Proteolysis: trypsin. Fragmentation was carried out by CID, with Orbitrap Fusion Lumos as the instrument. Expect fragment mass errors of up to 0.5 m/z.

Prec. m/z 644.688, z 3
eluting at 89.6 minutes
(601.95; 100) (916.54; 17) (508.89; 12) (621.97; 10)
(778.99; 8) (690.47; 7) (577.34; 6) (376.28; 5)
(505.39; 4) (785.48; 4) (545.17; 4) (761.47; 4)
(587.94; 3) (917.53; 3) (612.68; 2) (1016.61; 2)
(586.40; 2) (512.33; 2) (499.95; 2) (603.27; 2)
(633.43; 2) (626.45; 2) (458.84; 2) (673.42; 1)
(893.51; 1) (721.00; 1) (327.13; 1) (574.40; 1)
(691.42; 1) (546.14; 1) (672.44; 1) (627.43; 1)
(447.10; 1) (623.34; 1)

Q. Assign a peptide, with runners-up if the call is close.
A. (+229.16)-ELEALMPSAAGQEK(+229.16)
Confidence: 0.99

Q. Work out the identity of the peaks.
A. 376.28 (y1); 499.95 (y8-H2O²⁺); 505.39 (y2); 508.89 (y8²⁺); 577.34 (b9-H2O²⁺); 586.40 (b9²⁺); 621.97 (b10²⁺ or y10-H2O²⁺); 633.43 (y3); 690.47 (y4); 691.42 (y4 13C); 761.47 (y5); 785.48 (b5); 916.54 (b6); 917.53 (b6 13C); 1016.61 (y8)